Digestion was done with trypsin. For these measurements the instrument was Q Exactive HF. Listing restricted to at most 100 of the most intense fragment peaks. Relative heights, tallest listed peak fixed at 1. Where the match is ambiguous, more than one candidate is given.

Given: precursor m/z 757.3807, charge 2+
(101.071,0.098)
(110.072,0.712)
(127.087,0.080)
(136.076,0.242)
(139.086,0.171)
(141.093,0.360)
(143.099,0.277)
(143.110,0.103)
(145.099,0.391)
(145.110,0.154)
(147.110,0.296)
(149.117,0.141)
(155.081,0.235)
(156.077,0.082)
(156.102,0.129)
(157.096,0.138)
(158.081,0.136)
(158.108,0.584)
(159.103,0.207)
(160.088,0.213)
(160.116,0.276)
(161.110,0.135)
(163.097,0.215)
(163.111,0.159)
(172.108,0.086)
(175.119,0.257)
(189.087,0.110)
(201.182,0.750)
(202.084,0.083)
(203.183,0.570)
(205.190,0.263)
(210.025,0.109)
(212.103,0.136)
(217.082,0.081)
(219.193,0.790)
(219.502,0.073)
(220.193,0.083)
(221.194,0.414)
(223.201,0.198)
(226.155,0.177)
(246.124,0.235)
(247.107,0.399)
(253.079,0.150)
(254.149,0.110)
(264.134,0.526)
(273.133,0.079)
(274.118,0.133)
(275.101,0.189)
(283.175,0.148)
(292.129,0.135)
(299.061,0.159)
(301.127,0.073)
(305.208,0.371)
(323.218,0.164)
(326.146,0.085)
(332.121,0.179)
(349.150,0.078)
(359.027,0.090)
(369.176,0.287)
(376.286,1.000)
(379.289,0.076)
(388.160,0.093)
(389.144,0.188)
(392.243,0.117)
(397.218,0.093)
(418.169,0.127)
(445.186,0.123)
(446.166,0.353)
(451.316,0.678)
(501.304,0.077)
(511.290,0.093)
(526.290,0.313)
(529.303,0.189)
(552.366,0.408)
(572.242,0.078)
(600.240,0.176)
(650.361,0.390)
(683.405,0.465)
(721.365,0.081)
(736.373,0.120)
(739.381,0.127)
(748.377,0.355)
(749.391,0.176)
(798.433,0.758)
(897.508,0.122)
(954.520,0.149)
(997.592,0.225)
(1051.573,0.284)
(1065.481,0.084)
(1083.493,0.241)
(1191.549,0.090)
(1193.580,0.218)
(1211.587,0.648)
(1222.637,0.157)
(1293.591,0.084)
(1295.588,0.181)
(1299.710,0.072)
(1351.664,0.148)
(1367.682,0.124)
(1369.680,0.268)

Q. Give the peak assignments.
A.
mz,ion
451.316,y1
552.366,y2
683.405,y3
798.433,y4
897.508,y5
954.520,y6
1051.573,y7
526.290,y7++
1222.637,y10
292.129,b2
349.150,b3
1367.682,y11-H2O
274.118,b2-H2O
275.101,b2-NH3
332.121,b3-NH3
388.160,b4-H2O
389.144,b4-NH3
445.186,b5-H2O
446.166,b5-NH3
600.240,b7-NH3
101.071,a1
264.134,a2
748.377,precursor-H2O++
212.103,int GGP
254.149,int PGV
369.176,int PGVD
136.076,imm. Y

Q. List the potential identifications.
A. QYGGGPGVDMTK[iTRAQ8plex] (0.99)

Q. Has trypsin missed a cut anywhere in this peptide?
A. The peptide contains none.